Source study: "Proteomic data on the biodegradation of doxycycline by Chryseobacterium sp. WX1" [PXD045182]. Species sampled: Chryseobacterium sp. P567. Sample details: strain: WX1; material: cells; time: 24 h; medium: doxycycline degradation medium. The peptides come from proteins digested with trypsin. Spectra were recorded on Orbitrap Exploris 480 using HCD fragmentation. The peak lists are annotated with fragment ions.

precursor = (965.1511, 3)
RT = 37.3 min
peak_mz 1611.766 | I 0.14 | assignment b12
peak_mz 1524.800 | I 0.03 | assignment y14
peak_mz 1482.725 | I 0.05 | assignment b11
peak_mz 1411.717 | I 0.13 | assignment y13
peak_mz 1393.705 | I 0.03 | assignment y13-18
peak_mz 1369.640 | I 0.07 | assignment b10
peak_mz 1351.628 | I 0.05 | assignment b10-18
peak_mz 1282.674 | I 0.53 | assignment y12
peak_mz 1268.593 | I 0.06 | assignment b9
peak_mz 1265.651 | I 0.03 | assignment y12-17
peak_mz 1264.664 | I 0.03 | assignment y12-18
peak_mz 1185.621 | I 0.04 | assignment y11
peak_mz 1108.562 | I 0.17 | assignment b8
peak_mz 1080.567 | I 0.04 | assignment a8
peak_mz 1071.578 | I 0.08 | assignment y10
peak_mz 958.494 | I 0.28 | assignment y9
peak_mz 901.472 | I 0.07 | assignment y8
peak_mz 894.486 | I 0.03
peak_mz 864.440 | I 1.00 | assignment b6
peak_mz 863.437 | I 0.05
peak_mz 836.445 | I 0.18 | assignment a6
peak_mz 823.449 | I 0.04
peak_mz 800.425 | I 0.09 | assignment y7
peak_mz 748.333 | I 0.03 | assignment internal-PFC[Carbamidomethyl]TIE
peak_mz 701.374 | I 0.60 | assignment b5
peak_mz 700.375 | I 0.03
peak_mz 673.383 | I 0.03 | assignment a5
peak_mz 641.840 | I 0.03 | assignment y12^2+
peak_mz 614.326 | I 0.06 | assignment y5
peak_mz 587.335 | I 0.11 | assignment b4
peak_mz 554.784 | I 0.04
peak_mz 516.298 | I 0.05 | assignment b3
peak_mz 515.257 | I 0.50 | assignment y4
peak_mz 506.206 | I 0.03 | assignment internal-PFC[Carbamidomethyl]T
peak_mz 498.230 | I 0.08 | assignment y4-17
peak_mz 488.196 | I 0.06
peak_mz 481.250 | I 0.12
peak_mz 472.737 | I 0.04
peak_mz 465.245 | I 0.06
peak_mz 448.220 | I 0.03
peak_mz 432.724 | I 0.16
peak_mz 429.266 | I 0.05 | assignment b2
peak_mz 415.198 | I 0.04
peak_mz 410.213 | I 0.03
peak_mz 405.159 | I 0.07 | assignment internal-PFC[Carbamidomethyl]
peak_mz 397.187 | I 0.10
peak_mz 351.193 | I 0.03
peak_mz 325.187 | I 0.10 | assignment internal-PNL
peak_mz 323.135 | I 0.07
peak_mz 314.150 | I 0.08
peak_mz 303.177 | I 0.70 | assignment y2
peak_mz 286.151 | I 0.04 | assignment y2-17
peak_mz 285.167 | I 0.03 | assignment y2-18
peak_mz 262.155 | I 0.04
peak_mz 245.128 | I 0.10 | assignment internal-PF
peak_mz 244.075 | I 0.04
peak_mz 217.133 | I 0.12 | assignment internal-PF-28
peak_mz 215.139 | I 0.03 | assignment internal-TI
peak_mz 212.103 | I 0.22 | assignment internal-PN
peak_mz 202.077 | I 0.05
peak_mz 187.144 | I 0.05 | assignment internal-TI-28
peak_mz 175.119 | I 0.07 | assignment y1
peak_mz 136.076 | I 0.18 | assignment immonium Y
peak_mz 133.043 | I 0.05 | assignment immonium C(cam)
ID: [TMT6plex]-AQSANYPFC[Carbamidomethyl]TIEPNLGTVSVPDQR (99%)
Mods: a TMT 6/10/11-plex tag on the N-terminus and carbamidomethylation on C9
Calculated monoisotopic mass: 2892.4279 Da
Explained intensity: 85%
Backbone bonds with an ion: 19 of 23
Protein match: Ribosome-binding ATPase YchF (ychF, A0A0N1KUG5)
Location: 25-48